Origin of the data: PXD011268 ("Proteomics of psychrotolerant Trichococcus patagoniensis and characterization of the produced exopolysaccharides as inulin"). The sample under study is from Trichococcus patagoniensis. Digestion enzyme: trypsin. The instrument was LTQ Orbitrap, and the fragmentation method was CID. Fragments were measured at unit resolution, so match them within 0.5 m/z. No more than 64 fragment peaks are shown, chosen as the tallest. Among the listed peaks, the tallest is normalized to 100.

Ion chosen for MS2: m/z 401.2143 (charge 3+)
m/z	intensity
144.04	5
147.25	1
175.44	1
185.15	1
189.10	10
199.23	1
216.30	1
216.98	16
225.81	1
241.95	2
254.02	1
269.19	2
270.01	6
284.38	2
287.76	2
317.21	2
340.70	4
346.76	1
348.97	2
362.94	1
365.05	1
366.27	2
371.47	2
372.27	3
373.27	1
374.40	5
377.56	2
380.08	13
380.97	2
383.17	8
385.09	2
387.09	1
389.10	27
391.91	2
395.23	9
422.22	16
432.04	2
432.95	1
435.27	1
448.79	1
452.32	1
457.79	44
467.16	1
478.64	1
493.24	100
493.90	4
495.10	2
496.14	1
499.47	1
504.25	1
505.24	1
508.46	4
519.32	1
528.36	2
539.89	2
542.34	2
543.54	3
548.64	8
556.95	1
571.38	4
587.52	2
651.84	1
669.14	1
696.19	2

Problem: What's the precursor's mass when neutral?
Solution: 1200.621 Da, calculated as (m/z − 1.00728) × 3.

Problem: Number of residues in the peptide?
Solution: It has 11 residues.

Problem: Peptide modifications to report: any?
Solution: The answer is no.

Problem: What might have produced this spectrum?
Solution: DTAAFEHIAVK (0.99)

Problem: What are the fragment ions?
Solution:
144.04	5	unassigned
147.25	1	unassigned
175.44	1	unassigned
185.15	1	unassigned
189.10	10	a2
199.23	1	unassigned
216.30	1	unassigned
216.98	16	b2
225.81	1	unassigned
241.95	2	unassigned
254.02	1	unassigned
269.19	2	unassigned
270.01	6	b3-H2O
284.38	2	unassigned
287.76	2	unassigned
317.21	2	unassigned
340.70	4	unassigned
346.76	1	unassigned
348.97	2	unassigned
362.94	1	unassigned
365.05	1	unassigned
366.27	2	unassigned
371.47	2	unassigned
372.27	3	unassigned
373.27	1	unassigned
374.40	5	unassigned
377.56	2	unassigned
380.08	13	unassigned
380.97	2	unassigned
383.17	8	unassigned
385.09	2	unassigned
387.09	1	unassigned
389.10	27	unassigned
391.91	2	unassigned
395.23	9	precursor-H2O³⁺
422.22	16	y7²⁺
432.04	2	unassigned
432.95	1	unassigned
435.27	1	unassigned
448.79	1	unassigned
452.32	1	unassigned
457.79	44	y8²⁺
467.16	1	unassigned
478.64	1	unassigned
493.24	100	y9²⁺
493.90	4	unassigned
495.10	2	unassigned
496.14	1	unassigned
499.47	1	unassigned
504.25	1	unassigned
505.24	1	unassigned
508.46	4	unassigned
519.32	1	unassigned
528.36	2	unassigned
539.89	2	unassigned
542.34	2	unassigned
543.54	3	unassigned
548.64	8	unassigned
556.95	1	unassigned
571.38	4	unassigned
587.52	2	unassigned
651.84	1	unassigned
669.14	1	unassigned
696.19	2	unassigned

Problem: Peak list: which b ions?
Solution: b2.

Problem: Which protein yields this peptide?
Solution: V/A-type H+-transporting ATPase subunit I (C8U37_101249, A0A2T5IRF8), residues 152 to 162.

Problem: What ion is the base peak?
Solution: What appears at m/z 493.24 is y9²⁺, namely the last 9 residues (AAFEHIAVK), charge 2+.

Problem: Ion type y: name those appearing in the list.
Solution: y7, y8 and y9.